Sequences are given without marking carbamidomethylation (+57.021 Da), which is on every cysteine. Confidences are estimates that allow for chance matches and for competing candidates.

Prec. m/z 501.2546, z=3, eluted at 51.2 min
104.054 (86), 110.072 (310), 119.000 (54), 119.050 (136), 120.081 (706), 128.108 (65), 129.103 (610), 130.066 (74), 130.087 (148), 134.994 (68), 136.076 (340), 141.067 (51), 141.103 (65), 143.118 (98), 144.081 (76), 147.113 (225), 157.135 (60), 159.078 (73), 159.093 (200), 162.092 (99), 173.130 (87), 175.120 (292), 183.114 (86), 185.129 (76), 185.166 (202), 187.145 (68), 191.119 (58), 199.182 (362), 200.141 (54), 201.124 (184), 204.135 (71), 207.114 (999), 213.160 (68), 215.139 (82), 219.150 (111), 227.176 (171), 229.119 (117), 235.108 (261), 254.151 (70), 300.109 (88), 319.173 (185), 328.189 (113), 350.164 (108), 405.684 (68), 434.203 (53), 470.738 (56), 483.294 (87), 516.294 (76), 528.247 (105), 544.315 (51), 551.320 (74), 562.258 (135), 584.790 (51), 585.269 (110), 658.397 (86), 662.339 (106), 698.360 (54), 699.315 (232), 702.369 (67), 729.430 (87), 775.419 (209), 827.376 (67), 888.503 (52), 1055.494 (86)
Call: SFVIDLQHQDGSR
Match probability: 0.99
Formula: C64H100N20O22 | Error: +6.6 ppm | Matched intensity: 41% | Cleavages seen: 10 of 12 | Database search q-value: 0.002 | Protein match: S-layer protein (KsCSTR_09970, A0A6G7GLF5) | Organism: Kuenenia stuttgartiensis | Observed mass: 1500.742 Da | Termini: one end was not made by the enzyme
Ions assigned: 175.120 y(1), 319.173 y(3), 434.203 y(4), 562.258 y(5), 699.315 y(6), 350.164 y(6)++, 827.376 y(7), 470.738 y(8)++, 1055.494 y(9), 528.247 y(9)++, 584.790 y(10)++, 235.108 b(2), 405.684 y(7)-NH3++, 207.114 a(2), 328.189 int VID, 110.072 imm. H, 120.081 imm. F

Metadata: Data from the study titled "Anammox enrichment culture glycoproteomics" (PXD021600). The study covers Candidatus Kuenenia stuttgartensis and Candidatus Brocadia sapporoensis. Experimental condition: material: enrichment culture biomass. The peptides come from proteins digested with trypsin. The peptide ions were fragmented by HCD; the mass spectrometer was Q Exactive.